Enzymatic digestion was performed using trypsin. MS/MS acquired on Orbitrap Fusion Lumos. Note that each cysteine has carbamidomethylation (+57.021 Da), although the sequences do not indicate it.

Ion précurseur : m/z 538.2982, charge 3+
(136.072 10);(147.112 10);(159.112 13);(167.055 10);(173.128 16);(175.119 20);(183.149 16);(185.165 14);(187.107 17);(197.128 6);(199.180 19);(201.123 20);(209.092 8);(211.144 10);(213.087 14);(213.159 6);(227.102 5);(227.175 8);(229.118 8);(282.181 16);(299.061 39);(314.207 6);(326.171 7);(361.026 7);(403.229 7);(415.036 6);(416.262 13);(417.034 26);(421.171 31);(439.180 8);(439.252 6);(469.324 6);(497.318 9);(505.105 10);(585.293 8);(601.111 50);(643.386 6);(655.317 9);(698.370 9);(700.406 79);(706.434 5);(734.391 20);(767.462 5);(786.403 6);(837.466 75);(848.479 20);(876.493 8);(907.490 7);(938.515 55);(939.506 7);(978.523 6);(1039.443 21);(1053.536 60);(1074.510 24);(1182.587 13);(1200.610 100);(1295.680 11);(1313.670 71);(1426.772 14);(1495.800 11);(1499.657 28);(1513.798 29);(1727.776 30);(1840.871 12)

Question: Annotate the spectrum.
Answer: 175.119 [y1]; 416.262 [y4]; 643.386 [y6]; 700.406 [y7]; 837.466 [y8]; 938.515 [y9]; 1053.536 [y10]; 1200.610 [y11]; 1426.772 [y13]; 1513.798 [y14]; 187.107 [b2]; 1182.587 [y11-H2O]; 1295.680 [y12-H2O]; 1495.800 [y14-H2O]; 282.181 [b3-H2O]; 159.112 [a2]; 173.128 [internal-SL-CO]; 199.180 [internal-LL-CO]; 201.123 [internal-SL]; 227.175 [internal-LL]; 314.207 [internal-SLL]

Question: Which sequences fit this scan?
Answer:
1) VSLLFDTHGNIAGLR (confident)

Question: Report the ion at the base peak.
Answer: The peak at m/z 1200.610 belongs to y11, i.e. the last 11 residues (FDTHGNIAGLR), charge 1+.